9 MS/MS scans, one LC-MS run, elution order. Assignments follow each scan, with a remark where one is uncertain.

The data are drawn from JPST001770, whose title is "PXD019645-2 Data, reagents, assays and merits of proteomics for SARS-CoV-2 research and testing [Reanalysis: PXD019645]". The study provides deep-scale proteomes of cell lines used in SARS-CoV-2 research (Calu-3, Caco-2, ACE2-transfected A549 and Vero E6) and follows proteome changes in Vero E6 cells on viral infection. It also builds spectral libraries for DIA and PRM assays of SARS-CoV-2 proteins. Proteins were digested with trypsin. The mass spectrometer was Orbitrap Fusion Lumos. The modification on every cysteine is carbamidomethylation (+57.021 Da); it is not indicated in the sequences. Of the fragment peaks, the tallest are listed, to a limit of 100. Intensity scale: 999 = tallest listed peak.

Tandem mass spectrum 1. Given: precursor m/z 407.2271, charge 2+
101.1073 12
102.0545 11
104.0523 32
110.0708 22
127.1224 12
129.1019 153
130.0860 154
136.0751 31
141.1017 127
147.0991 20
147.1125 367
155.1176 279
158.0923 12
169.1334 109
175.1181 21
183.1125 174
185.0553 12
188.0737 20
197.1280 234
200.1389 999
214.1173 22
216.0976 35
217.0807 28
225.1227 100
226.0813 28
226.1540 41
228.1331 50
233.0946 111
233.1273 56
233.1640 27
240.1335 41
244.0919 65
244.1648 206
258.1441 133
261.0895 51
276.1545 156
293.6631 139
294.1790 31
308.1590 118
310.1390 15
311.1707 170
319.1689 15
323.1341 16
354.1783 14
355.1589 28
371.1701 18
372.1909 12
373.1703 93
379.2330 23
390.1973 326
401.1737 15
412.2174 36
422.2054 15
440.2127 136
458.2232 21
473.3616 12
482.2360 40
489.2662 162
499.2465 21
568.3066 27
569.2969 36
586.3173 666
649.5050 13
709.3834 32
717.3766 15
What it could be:
1. NIPVNEK - high
Explained peaks: 147.11 y1, 276.15 y2, 390.20 y3, 489.27 y4, 586.32 y5, 293.66 y5(2+), 228.13 b2, 129.10 y1-H2O, 130.09 y1-NH3, 258.14 y2-H2O, 372.19 y3-H2O, 373.17 y3-NH3, 568.31 y5-H2O, 569.30 y5-NH3, 308.16 b3-NH3, 200.14 a2, 169.13 int PV-CO, 197.13 int PV, 214.12 int VN, 216.10 int NE-CO, 226.08 int NE-H2O, 244.09 int NE, 311.17 int PVN, 440.21 int PVNE, 101.11 Imm-K, 102.05 Imm-E

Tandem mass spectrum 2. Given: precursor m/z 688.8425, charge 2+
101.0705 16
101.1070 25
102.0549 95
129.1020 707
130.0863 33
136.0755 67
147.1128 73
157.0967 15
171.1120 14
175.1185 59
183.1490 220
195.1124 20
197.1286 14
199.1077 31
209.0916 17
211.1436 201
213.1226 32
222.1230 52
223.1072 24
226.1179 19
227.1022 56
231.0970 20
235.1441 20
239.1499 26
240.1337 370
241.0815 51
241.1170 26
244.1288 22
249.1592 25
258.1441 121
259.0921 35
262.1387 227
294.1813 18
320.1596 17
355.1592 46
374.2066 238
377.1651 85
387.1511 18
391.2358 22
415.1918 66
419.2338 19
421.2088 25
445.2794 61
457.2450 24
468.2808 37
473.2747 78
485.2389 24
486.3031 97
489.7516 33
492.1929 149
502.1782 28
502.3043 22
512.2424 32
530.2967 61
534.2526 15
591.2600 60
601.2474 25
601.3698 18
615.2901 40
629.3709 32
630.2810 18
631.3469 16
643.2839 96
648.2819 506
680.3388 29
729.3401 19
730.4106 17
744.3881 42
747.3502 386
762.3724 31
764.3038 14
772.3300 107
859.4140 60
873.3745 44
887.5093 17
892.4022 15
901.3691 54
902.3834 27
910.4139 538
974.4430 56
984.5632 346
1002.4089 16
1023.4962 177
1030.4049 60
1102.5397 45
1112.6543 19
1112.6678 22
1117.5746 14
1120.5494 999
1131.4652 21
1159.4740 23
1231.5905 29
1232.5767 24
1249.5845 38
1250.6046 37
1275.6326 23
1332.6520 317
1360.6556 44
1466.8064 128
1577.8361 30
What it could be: no reliable match
Seems to contain ions of: KEPLYVGVDDDK (2+, m/z 689.35): 147.11 y1, 258.14 b2, 262.14 y2, 377.17 y3, 468.28 b4, 492.19 y4, 591.26 y5, 631.35 b5, 648.28 y6, 730.41 b6, 747.35 y7, 910.41 y8, 1023.50 y9, 1120.55 y10, 1231.59 b11

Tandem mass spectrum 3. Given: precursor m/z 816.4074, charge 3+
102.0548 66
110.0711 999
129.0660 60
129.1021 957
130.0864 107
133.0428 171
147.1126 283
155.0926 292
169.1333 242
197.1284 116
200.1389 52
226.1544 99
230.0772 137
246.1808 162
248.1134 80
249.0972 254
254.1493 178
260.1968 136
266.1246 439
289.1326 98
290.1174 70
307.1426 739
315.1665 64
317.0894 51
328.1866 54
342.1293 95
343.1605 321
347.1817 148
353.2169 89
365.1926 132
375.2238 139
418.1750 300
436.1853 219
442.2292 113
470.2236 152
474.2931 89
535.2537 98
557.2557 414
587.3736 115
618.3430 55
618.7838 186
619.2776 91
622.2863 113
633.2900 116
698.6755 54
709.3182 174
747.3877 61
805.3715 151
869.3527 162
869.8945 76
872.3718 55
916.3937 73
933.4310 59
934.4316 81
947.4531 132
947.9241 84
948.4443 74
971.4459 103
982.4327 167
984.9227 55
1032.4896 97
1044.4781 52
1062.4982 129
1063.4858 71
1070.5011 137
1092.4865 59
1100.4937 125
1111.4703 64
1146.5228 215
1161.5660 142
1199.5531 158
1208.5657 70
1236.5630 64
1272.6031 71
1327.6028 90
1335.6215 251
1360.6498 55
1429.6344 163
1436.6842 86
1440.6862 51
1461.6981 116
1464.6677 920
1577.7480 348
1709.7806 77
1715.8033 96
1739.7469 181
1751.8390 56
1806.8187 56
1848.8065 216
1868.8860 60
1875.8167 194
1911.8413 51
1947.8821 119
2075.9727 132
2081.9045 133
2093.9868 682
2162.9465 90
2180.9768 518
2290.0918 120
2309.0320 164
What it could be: no reliable match

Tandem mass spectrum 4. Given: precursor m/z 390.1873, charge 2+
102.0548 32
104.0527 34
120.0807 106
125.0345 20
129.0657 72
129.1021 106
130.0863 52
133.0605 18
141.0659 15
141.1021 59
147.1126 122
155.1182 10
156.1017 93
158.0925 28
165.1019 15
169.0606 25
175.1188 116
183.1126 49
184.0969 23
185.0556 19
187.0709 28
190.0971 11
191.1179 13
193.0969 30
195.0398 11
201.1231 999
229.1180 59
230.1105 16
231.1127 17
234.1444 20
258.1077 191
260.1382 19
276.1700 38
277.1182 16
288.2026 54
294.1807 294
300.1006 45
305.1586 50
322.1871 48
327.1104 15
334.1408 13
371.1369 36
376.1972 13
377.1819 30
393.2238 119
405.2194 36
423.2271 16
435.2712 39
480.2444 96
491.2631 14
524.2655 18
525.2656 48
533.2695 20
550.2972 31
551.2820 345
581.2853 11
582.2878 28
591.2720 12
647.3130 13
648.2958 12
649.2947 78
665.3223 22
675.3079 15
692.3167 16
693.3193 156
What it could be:
1. DAAEAFR - low
Explained peaks: 175.12 y1, 322.19 y2, 393.22 y3, 187.07 b2, 258.11 b3, 158.09 y1-NH3, 305.16 y2-NH3, 376.20 y3-NH3, 647.31 y6-NH3, 169.06 b2-H2O, 230.11 a3, 102.05 Imm-E, 120.08 Imm-F

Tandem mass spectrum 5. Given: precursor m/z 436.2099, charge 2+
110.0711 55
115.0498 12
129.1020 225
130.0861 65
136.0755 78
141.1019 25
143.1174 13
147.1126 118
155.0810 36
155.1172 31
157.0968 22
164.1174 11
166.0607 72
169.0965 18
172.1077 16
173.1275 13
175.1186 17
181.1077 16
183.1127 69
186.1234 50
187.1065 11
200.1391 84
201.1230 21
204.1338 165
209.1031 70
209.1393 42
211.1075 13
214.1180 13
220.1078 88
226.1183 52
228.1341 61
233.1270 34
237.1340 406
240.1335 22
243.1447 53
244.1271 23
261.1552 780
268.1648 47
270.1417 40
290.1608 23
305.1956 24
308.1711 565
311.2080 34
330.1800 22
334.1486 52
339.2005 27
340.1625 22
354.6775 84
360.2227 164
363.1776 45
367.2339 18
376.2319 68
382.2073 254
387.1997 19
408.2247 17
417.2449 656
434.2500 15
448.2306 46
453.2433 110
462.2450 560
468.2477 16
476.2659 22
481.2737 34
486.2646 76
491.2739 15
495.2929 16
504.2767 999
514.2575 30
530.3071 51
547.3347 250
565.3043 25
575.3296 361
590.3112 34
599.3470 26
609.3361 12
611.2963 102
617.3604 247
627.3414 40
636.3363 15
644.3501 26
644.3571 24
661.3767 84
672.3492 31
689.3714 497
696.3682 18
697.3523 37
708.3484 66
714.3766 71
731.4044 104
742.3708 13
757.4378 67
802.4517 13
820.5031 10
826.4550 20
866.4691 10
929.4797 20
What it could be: not identified

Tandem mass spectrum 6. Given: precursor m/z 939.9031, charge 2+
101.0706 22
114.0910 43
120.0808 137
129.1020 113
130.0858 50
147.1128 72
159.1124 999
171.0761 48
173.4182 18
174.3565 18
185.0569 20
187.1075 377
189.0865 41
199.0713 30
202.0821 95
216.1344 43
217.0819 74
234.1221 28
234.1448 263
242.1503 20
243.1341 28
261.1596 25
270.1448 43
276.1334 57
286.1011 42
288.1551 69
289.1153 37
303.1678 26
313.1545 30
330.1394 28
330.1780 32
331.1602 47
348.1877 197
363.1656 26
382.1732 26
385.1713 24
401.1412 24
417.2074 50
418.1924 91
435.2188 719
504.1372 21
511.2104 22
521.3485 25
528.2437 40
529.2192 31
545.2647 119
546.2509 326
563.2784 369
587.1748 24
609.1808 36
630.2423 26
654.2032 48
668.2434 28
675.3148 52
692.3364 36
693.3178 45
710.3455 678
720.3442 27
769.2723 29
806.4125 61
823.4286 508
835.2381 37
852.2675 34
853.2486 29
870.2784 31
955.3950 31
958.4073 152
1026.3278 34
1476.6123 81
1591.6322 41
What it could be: unknown

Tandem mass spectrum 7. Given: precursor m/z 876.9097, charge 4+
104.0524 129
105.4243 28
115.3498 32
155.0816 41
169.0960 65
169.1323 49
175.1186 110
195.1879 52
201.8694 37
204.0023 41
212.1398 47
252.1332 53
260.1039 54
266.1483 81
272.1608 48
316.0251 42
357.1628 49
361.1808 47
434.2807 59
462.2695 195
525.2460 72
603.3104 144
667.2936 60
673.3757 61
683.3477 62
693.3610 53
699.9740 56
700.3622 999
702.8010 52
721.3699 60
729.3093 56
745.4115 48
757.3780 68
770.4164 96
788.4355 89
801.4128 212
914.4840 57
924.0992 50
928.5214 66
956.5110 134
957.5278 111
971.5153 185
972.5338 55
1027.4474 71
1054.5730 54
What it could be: unidentified

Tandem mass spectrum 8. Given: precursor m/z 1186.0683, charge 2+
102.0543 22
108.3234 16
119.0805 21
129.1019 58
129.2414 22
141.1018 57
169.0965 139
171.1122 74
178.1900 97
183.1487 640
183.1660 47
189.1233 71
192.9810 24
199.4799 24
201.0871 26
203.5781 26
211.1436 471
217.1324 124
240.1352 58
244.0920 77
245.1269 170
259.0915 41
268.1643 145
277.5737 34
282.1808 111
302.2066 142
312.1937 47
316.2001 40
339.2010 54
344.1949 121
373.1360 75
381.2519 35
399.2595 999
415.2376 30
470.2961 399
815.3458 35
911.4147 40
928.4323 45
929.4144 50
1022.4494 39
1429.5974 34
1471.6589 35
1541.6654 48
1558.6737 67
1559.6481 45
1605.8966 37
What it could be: no confident match

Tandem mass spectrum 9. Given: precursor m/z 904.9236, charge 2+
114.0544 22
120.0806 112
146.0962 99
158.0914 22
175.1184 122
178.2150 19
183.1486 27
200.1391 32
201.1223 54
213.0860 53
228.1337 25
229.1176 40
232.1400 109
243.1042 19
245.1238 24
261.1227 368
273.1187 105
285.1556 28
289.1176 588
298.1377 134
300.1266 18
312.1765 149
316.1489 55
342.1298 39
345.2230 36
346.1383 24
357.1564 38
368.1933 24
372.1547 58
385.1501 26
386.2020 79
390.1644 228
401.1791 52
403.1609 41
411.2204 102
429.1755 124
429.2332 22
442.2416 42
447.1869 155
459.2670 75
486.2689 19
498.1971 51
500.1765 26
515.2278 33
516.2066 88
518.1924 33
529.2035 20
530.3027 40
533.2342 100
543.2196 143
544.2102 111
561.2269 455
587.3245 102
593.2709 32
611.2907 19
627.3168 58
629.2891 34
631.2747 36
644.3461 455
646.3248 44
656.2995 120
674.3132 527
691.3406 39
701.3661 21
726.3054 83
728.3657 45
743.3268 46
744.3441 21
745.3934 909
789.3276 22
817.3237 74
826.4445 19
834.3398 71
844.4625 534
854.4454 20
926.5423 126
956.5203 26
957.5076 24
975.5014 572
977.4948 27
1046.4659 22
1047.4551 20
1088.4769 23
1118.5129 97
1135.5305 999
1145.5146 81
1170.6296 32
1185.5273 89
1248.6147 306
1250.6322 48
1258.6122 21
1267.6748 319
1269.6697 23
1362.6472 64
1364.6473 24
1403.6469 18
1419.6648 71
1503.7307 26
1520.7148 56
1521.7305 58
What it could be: no peptide assigned